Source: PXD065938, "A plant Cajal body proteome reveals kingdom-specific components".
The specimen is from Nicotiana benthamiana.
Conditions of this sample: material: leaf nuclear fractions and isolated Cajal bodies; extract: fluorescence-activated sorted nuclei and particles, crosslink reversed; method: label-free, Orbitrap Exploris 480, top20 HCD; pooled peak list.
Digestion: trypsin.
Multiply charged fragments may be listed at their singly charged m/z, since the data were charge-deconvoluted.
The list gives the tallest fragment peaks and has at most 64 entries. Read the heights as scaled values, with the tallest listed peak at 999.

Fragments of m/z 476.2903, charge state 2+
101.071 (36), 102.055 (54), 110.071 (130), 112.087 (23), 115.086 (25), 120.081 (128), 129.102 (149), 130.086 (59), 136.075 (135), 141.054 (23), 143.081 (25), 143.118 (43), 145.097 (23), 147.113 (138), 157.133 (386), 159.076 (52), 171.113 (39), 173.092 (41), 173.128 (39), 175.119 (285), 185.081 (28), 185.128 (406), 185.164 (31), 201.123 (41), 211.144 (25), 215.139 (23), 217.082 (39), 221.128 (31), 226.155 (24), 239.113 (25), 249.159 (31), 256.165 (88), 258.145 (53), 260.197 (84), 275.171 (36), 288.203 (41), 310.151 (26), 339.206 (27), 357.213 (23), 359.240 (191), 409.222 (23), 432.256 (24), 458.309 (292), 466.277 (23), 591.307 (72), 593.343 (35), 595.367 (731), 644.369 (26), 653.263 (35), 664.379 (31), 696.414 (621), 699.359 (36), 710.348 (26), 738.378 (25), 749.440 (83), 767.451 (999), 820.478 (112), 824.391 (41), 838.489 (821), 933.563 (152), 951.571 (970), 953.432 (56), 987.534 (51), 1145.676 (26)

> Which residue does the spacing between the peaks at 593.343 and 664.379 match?
The spacing of 71.036 matches alanine (A), whose residue mass is 71.037.

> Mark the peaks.
175.12: y1, 288.20: y2, 359.24: y3, 458.31: y4, 595.37: y5, 696.41: y6, 767.45: y7, 838.49: y8, 185.13: b2, 256.17: b3, 357.21: b4, 593.34: b6, 664.38: b7, 749.44: y7-18, 820.48: y8-18, 339.21: b4-18, 157.13: a2, 951.57: precursor, 115.09: internal AA-28, 143.08: internal AA, 143.12: internal VA-28, 145.10: internal AT-28, 171.11: internal VA, 173.09: internal AT, 239.11: internal TH, 310.15: internal ATH, 409.22: internal ATHV, 110.07: immonium H, 112.09: immonium R-17

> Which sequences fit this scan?
1. LAATHVALR, probability 0.99